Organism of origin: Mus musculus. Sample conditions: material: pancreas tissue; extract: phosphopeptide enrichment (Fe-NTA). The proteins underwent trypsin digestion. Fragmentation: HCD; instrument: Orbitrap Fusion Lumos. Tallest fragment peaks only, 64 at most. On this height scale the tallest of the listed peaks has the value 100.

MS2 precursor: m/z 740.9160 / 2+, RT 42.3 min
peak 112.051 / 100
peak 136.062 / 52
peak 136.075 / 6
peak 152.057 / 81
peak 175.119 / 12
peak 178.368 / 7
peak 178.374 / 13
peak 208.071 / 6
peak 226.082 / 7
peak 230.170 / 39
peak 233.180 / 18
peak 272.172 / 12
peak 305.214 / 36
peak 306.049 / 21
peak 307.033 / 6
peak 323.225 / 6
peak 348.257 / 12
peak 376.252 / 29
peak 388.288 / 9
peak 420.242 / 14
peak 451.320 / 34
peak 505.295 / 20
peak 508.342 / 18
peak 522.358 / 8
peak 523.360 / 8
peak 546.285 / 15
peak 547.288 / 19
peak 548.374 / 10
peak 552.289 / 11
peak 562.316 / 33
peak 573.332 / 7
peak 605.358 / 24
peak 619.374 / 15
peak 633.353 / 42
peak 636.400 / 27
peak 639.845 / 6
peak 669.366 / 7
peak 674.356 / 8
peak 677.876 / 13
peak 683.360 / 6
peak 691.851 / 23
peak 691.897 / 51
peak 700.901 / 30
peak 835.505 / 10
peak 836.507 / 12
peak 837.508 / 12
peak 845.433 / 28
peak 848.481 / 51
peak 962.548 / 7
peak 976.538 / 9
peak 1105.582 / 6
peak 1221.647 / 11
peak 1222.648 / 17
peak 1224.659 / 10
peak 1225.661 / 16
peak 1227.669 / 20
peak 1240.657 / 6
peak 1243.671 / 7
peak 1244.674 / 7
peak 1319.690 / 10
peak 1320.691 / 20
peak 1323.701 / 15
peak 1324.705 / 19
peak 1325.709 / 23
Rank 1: [TMTpro]-AEGAPN[Deamidated]QGK[TMTpro], 0.98
Modifications: a TMTpro tag on the N-terminus, deamidation on N6 and a TMTpro tag on K9 | Precursor mass error: -0.3 ppm | Taxon: Mus musculus | Observed mass: 1479.817 Da
Annotated peaks: 305.214: intact tag, 348.257: a1, 376.252: b1, 451.320: y1, 505.295: b2, 508.342: y2, 562.316: b3, 605.358: a4, 619.374: y3-17, 633.353: b4, 636.400: y3, 845.433: b6, 848.481: y5, 976.538: y7, 1105.582: y8